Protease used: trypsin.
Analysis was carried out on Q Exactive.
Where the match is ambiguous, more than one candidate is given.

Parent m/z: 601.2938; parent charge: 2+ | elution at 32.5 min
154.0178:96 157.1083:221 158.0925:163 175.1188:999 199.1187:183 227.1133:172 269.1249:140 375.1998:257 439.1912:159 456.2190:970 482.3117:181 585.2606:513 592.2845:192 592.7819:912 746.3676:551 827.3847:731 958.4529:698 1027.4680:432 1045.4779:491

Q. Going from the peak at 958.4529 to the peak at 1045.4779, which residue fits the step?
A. A residue mass of 87.0320, that of serine (S), matches the observed gap of 87.0250.

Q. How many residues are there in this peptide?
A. Residue count: 10.

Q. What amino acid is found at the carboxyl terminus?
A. Arginine (R)

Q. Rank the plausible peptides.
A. RSPDEIEAER, probability 99%

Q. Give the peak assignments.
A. 157.11 -> y_1-18, 158.09 -> y_1-17, 175.12 -> y_1, 227.11 -> b_2-17, 375.20 -> y_3, 439.19 -> b_4-17, 456.22 -> b_4, 585.26 -> b_5, 592.28 -> prec-18(2+), 592.78 -> prec-17(2+), 746.37 -> y_6, 827.38 -> b_7, 958.45 -> y_8, 1027.47 -> b_9, 1045.48 -> y_9

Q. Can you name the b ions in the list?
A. b4, b5, b7 and b9.

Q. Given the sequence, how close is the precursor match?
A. The calculated m/z equals 601.2940; accordingly, the error equals -0.4 ppm.